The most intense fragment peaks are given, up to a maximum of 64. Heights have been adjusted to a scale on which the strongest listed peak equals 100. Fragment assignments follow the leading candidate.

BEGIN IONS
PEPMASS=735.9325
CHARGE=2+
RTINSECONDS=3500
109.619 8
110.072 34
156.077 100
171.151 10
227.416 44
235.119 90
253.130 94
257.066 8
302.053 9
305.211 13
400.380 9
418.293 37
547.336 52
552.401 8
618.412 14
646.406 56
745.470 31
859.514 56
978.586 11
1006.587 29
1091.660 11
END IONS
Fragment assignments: 156.077: y1; 253.130: y2; 418.293: b1; 547.336: b2; 646.406: b3; 745.470: b4; 859.514: b5; 1006.587: b6; 235.119: y2-H2O; 618.412: a3; 978.586: a6; 110.072: H immonium; 305.211: tag ion
Peptide call: [iTRAQ8plex]-IEVVNFLVPH
Est. probability: 99%
Backbone bonds with an ion: 8 of 9 | Cleavage: one end was not made by the enzyme | Residues whose order the peaks leave open: L7-V8

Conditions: Species sampled: Capra hircus. Recorded for this sample: strain: Anhui white goat; material: ovary; itraq mix: prepubertal and pubertal ovaries. Proteins were digested with trypsin. The measurements were made on Q Exactive HF.